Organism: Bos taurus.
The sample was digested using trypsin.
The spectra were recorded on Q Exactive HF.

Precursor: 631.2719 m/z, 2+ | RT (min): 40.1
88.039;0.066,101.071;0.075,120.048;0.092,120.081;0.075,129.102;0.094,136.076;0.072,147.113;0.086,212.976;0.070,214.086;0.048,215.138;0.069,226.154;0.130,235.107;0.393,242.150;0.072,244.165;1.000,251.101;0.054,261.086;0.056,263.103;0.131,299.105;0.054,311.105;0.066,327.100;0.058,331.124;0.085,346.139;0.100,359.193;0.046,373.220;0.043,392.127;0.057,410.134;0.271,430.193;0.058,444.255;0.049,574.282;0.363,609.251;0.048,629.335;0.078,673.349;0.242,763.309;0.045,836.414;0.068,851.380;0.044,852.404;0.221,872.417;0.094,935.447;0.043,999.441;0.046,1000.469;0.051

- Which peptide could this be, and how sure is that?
  DFM[Dioxidation]YVSQDPK, 90%

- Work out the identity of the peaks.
  88.039 → a1
101.071 → Q immonium
120.081 → F immonium
129.102 → y1-H2O
136.076 → Y immonium
147.113 → y1
226.154 → y2-H2O
235.107 → a2
244.165 → y2
263.103 → b2
299.105 → internal M[Dioxidation]Y-CO
311.105 → internal FM[Dioxidation]
327.100 → internal M[Dioxidation]Y
331.124 → internal SQD
359.193 → y3
430.193 → internal VSQD
574.282 → y5
673.349 → y6
836.414 → y7
999.441 → y8

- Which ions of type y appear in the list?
  y1, y2, y3, y5, y6, y7 and y8.